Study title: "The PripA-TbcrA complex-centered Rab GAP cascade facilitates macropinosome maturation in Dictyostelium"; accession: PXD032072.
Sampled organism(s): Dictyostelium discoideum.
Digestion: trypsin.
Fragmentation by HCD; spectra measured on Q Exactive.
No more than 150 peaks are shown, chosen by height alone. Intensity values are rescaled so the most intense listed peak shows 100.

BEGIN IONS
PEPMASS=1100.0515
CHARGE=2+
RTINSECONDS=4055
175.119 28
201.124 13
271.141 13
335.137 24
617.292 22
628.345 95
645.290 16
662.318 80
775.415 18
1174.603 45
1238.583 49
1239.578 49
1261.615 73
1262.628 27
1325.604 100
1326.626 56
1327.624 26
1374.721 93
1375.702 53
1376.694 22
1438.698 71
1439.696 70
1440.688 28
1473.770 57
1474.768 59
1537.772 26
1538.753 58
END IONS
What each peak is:
175.119	y1 +R
628.345	y6
775.415	y7 +F
1238.583	y12
1325.604	y13 +S
1438.698	y14 +L
1537.772	y15 +V
662.318	b6
1261.615	y13-CH4SO
1473.770	y15-CH4SO
645.290	b6-NH3
201.124	a2
271.141	int(GNV)
335.137	int(YGN)
1239.578	y12 M+1
1262.628	y13-CH4SO M+1
1439.696	y14 M+1
1440.688	y14 M+2
1474.768	y15-CH4SO M+1
Leading candidate: DLYGNVVLSGGTTM[Oxidation]FPGIADR, probability 0.90
Theoretical neutral mass: 2198.0678 Da; Explained intensity: 71%; Cleavages seen: 7 of 20; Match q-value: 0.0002; Measured neutral mass: 2198.088 Da